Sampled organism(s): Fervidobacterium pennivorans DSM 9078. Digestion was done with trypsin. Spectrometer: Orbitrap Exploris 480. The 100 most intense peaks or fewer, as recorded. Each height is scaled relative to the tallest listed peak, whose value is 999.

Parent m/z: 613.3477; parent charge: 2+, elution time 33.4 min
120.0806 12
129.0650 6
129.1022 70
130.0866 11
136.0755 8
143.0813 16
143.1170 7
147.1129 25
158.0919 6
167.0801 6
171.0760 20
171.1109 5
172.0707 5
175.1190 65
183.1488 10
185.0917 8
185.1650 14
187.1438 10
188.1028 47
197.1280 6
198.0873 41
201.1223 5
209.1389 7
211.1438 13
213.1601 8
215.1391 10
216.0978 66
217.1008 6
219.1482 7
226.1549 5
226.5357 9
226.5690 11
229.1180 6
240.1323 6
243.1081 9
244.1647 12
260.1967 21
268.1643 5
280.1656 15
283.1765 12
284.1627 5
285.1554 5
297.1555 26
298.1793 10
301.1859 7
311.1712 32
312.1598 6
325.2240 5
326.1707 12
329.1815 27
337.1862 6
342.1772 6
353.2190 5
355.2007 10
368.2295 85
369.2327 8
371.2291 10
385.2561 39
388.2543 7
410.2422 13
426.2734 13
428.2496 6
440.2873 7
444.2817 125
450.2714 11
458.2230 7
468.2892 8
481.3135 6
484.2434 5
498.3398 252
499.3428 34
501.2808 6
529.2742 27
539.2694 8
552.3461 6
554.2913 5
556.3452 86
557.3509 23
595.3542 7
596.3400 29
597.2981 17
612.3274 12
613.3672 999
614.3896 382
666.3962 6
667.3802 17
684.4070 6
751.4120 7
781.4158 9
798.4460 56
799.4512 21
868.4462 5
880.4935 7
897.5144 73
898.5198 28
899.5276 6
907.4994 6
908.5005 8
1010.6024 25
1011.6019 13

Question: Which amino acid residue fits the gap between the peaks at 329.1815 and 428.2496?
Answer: The separation is 99.0681, consistent with valine (V) at residue mass 99.0684.

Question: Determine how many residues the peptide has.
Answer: A total of 11 residues.

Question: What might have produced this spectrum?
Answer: NTIVNQPAQLK
Confidence in the match: 0.99
Not ruled out: none

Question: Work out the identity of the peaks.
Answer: 147.1129 y1, 260.1967 y2, 388.2543 y3, 556.3452 y5, 684.4070 y6, 798.4460 y7, 897.5144 y8, 1010.6024 y9, 216.0978 b2, 329.1815 b3, 428.2496 b4, 129.1022 y1-H2O, 130.0866 y1-NH3, 371.2291 y3-NH3, 667.3802 y6-NH3, 781.4158 y7-NH3, 880.4935 y8-NH3, 198.0873 b2-H2O, 311.1712 b3-H2O, 410.2422 b4-H2O, 188.1028 a2, 301.1859 a3, 297.1555 int QPA, 342.1772 int VNQ, 217.1008 b2 13C, 557.3509 y5 13C, 799.4512 y7 13C, 898.5198 y8 13C, 899.5276 y8 13C2, 1011.6019 y9 13C

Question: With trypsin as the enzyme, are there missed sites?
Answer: Zero missed sites.

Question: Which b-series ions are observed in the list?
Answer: b2, b3 and b4.

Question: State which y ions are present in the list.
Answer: y1, y2, y3, y5, y6, y7, y8 and y9.

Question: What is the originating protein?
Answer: Outer membrane protein/protective antigen OMA87 (Ferpe_1009, H9UC75), residues 282 to 292.